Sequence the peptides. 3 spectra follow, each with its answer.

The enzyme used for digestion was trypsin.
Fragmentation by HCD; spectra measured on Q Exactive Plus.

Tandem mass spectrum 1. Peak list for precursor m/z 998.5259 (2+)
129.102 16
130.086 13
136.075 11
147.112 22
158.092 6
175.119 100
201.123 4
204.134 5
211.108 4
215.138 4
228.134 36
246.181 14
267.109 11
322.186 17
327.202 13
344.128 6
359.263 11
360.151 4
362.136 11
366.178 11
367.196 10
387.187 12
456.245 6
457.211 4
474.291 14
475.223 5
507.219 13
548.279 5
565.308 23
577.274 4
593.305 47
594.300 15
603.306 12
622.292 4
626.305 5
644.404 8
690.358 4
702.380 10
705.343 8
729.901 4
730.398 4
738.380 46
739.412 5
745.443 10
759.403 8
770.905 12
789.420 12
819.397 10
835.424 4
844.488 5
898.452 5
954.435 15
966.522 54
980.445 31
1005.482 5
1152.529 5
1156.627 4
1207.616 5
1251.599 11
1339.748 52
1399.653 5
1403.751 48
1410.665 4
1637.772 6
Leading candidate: VQVEHPVSEM(ox)VTGIDIVK
Confidence: confident, 99%
Next best: -
Theoretical neutral mass: 1995.0347 Da
Backbone bonds with an ion: 15 of 17
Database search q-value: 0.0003
Precursor neutral mass: 1995.037 Da
Peaks accounted for: 966.522 p-64^2 | 1339.748 y13-64 | 1403.751 y13 | 593.305 b5 | 228.134 b2 | 565.308 a5 | 147.112 y1 | 129.102 y1-18 | 246.181 y2 | 474.291 y4 | 130.086 y1-17 | 327.202 b3 | 770.905 y14^2 | 387.187 int TGID | 789.420 b7 | 366.178 int VEH | 359.263 y3 | 1251.599 b11 | 702.380 y13^2 | 819.397 b15^2 | 745.443 y7 | 644.404 y6 | 705.343 b13^2 | 1637.772 b15 | 456.245 b4 | 1005.482 b9 | 1152.529 b10 | 626.305 b11^2 | 1207.616 y11 | 211.108 b2-17 | 690.358 b6 | 835.424 y15^2

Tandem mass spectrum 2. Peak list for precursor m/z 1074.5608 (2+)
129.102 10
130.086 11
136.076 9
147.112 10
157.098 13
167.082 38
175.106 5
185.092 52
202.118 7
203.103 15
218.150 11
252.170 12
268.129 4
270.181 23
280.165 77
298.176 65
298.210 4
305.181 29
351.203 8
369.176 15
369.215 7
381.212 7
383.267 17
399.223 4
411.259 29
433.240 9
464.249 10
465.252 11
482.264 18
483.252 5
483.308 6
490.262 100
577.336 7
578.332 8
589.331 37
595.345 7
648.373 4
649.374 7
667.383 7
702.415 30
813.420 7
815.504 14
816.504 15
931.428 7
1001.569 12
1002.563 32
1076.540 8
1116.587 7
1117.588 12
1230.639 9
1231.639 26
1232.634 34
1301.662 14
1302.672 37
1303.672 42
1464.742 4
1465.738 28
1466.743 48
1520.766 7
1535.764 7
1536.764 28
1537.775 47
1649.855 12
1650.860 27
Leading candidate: TTPSIIAYANDGEILVGQSAK
Confidence: confident, 99%
Next best: -
Theoretical neutral mass: 2147.1110 Da
Backbone bonds with an ion: 15 of 20
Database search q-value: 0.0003
Precursor neutral mass: 2147.107 Da
Peaks accounted for: 490.262 y5 | 280.165 int PSI-18 | 298.176 int PSI | 185.092 b2-18 | 589.331 y6 | 702.415 y7 | 305.181 y3 | 411.259 int PSII | 270.181 int LVG | 482.264 b5-18 | 383.267 int ILVG | 369.176 b4-18 | 203.103 b2 | 816.504 y8 iso1 | 1301.662 y13 | 815.504 y8 | 1001.569 y10 | 218.150 y2 | 130.086 y1-17 | 129.102 y1-18 | 147.112 y1 | 1230.639 y12 | 433.240 y4 | 136.076 imm. Y | 595.345 b6-18 | 1535.764 y15 | 1116.587 y11 | 175.106 a2 | 399.223 int TPSI | 298.210 int IIA | 1464.742 y14

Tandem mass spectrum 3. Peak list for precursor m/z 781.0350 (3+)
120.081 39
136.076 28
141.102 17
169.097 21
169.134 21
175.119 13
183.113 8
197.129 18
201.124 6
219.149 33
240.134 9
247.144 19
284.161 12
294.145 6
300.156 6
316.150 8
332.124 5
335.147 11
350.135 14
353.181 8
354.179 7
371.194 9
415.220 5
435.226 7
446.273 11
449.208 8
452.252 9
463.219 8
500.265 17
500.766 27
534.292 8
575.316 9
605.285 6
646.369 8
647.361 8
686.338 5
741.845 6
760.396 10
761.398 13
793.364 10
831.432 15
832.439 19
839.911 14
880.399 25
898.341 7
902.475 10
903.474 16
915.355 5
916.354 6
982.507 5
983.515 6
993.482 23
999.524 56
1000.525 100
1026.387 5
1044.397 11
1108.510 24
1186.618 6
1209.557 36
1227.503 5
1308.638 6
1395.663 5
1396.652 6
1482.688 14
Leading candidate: SGYTGEDGFEISVPAANAESLAR
Confidence: probable, 90%
Next best: -
Theoretical neutral mass: 2340.0870 Da
Backbone bonds with an ion: 7 of 22
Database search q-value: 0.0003
Precursor neutral mass: 2340.083 Da
Peaks accounted for: 999.524 y10 | 120.081 imm. F | 136.076 imm. Y | 500.265 y10^2 | 831.432 y8 | 175.119 y1 | 284.161 int SVP | 446.273 y4 | 902.475 y9 | 760.396 y7 | 575.316 y5 | 240.134 int PAA | 354.179 int PAAN